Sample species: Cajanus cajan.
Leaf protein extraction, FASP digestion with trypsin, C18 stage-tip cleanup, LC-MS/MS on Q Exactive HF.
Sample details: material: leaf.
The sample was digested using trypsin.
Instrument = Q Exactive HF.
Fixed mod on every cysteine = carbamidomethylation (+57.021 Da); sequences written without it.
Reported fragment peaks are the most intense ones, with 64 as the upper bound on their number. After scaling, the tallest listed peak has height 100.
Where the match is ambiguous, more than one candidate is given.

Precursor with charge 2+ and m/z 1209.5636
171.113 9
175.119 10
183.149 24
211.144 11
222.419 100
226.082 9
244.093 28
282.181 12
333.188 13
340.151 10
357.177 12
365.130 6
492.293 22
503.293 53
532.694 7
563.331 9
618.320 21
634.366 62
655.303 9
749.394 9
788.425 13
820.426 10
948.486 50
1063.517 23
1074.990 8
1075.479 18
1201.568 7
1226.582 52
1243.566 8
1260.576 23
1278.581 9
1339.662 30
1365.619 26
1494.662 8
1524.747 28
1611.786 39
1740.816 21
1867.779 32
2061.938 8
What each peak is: 175.12 = y1 | 492.29 = y4 | 563.33 = y5 | 634.37 = y6 | 749.39 = y7 | 820.43 = y8 | 948.49 = y9 | 1063.52 = y10 | 1226.58 = y11 | 1339.66 = y12 | 1524.75 = y14 | 1611.79 = y15 | 1740.82 = y16 | 2061.94 = y19 | 244.09 = b2 | 357.18 = b3 | 226.08 = b2-H2O | 340.15 = b3-NH3
Assignment: QDISSFESGQIYDQADAAGFIR - 99%
Modifications: none
Molecular formula: C105H156N28O38
Theoretical neutral mass: 2417.1135 Da
Error: -0.4 ppm
From protein: argininosuccinate synthase (KK1_011530, A0A151TE43)
Position in protein: 401-422